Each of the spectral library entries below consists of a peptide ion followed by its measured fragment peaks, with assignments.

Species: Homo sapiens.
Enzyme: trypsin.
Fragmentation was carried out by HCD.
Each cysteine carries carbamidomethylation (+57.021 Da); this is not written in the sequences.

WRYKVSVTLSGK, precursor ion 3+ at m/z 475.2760
(505.300 100) = y5
(691.401 91) = y7
(634.349 83) = b4
(423.237 75)
(367.212 73) = b5(2+)
(291.167 66) = y3
(129.103 64) = y1-H2O
(358.207 51) = b5-H2O(2+)
(536.322 50)
(353.215 50)
(446.266 37)
(159.113 33)
(604.370 32) = y6
(404.252 31) = y4
(309.165 27) = b4-NH3(2+)
(750.381 27)
(469.604 26) = precursor-NH3(3+)
(204.135 25) = y2
(585.338 21)
(733.420 20) = b5
(523.280 20)
(326.163 19) = b2-NH3
(637.370 19)
(187.109 18) = y2-NH3
(469.271 18) = precursor-H2O(3+)
(187.145 17) = TL-CO internal
(147.113 17) = y1
(724.400 17)
(159.093 17) = imm(W)
(437.260 16)
(322.189 16)
(235.109 15)
(175.120 15)
(130.087 14) = y1-NH3
(173.129 14) = VT-CO internal
(343.193 14) = b2
(673.396 13) = y7-H2O
(410.729 13) = b6(2+)
(790.469 13) = y8
(839.425 13)
(215.140 13) = TL internal
(705.423 13) = a5
(488.285 12)
(244.094 11)
(448.269 11) = RYK internal
(201.124 10) = VT internal
(648.359 10)
(820.451 10) = b6
(803.418 10) = b6-NH3
(460.261 10) = b7(2+)
(396.730 10)
(186.124 10) = y2-H2O
(278.678 9)
(170.061 9)
(401.723 9) = b6-H2O(2+)
(688.385 9)
(288.157 9) = SVT internal
(802.437 9) = b6-H2O
(470.266 8)
(721.382 8)
(501.781 8) = b8-H2O(2+)
(317.677 8) = b4(2+)
(132.081 8)
(263.104 8)
Match confidence: firm, 99%

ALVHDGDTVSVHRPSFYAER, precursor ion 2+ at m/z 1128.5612
(860.924 100) = y15(2+)
(1120.054 60) = precursor-NH3(2+)
(774.899 43) = y13(2+)
(1119.559 31) = precursor-H2O(2+)
(175.119 23) = y1
(869.416 18) = y7
(708.332 15) = b7
(1098.547 12)
(536.283 10) = b5
(1107.546 10)
(669.398 8)
(1106.551 8)
(1548.790 7) = y13
(1161.618 7)
(852.418 7) = y15-NH3(2+)
(1387.716 6) = b13
(986.966 5) = y17(2+)
(1111.052 5)
(110.072 5) = imm(H)
(918.433 4) = y16(2+)
(222.715 4)
(421.256 4) = b4
(1113.559 4)
(1037.004 4) = y18(2+)+i
(1042.007 4) = b19(2+)+i
(2082.036 4)
(978.453 4) = y17-NH3(2+)
(1097.559 4)
(1050.516 4)
(1027.991 4) = y18-NH3(2+)
(1331.653 4) = y11-NH3
(1076.538 4) = b11-H2O
(977.477 3) = b10-H2O
(908.448 3) = b9
(909.926 3) = y16-NH3(2+)
(1145.558 3) = y9-NH3
(1231.610 3) = b12
(253.093 3) = HD internal
(185.128 3) = b2
(425.142 3) = HDGD internal
(766.393 3) = y13-NH3(2+)
(809.382 3) = b8
(1036.498 3) = y18(2+)
(1531.760 3) = y13-NH3
(2083.994 3)
(1041.507 3) = b19(2+)
(823.905 3) = y14-NH3(2+)
(1098.046 2)
(746.358 2)
(851.918 2) = y15-H2O(2+)
(1094.547 2) = b11
(890.436 2) = b9-H2O
(1146.544 2)
(1110.542 1)
(538.261 1) = y4
(1720.844 1) = y15
(157.108 1) = y1-H2O
(375.200 1) = y3
(1818.836 1) = y16-NH3
(1089.538 1)
(1025.520 1) = y8
(956.951 1)
(812.917 1)
(1008.492 1) = y8-NH3
Match confidence: firm, 99%

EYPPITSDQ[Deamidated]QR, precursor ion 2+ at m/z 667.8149
(735.329 100) = y6
(183.150 63) = PI-CO internal
(945.467 61) = y8
(521.764 60) = y9(2+)
(265.118 50) = a2
(440.227 41)
(432.220 36) = y3
(535.300 33)
(734.344 32)
(303.179 26) = y2
(634.280 24) = y5
(175.120 24) = y1
(247.108 24)
(848.418 24) = y7
(211.144 23) = PI internal
(944.482 22)
(280.202 20)
(136.076 18) = imm(Y)
(521.273 17)
(553.310 16)
(823.399 16)
(293.113 16) = b2
(1042.524 16) = y9
(611.302 15) = PPITSD internal
(431.239 15)
(329.193 13)
(308.197 12) = PPI internal
(283.140 11)
(473.237 11) = y8(2+)
(275.103 11) = b2-H2O
(651.309 10)
(202.086 10)
(633.297 9)
(1037.513 9)
(372.155 9) = b3-H2O
(255.144 9)
(158.093 8) = y1-NH3
(195.113 8) = PP internal
(847.425 8)
(169.097 7)
(547.244 7) = y4
(141.102 7)
(409.245 7) = PPIT internal
(922.463 7)
(126.056 5)
(822.398 4)
(359.028 4)
(446.273 4)
(451.607 4)
(1036.512 4)
(432.167 4)
(312.195 4) = PIT internal
(391.236 4)
(451.661 4)
(737.349 4)
(581.307 3)
(464.231 3) = y8-H2O(2+)
(414.213 3) = y3-H2O
(312.163 3)
(824.412 3)
(740.349 3)
(116.071 3)
(354.213 3)
(717.326 3) = y6-H2O
Match confidence: good, 95%

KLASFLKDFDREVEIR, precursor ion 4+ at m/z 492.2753
(137.117 100)
(288.204 77) = y2
(532.284 61) = y8(2+)
(589.798 58) = y9(2+)
(175.120 55) = y1
(654.341 50) = y10(2+)+i
(653.845 49) = y10(2+)
(710.387 43) = y11(2+)
(136.076 41)
(185.129 39) = LA internal
(207.113 37) = SF-CO internal
(401.234 29) = y6(2+)
(784.424 29)
(159.092 28)
(645.345 28)
(197.166 14)
(558.250 13)
(827.441 13) = y13(2+)
(439.232 12)
(862.953 12) = y14(2+)
(891.393 12)
(166.087 12)
(288.134 11)
(234.132 11)
(783.922 11) = y12(2+)
(604.343 11)
(514.266 11) = REVE internal
(521.318 11)
(137.106 10)
(235.110 10) = SF internal
(1019.483 10)
(157.134 10) = LA-CO internal
(892.384 9)
(586.295 9)
(646.357 9)
(1132.578 8)
(640.313 8)
(383.228 8) = b4-NH3
(909.574 8)
(697.880 8)
(155.128 8)
(158.093 8) = y1-NH3
(782.421 8)
(591.290 8)
(183.150 8)
(426.209 8)
(581.282 8) = y9-NH3(2+)
(916.042 7)
(499.813 7)
(403.806 7)
(271.177 7) = y2-NH3
(240.136 7)
(169.134 7)
(215.139 7)
(159.079 6) = AS internal
(225.160 6) = b2-NH3
(195.089 6)
(145.098 6)
(141.066 6) = AS-H2O internal
(385.205 6)
(199.180 6)
(197.130 6)
(183.114 6)
(201.124 6)
Match confidence: firm, 99%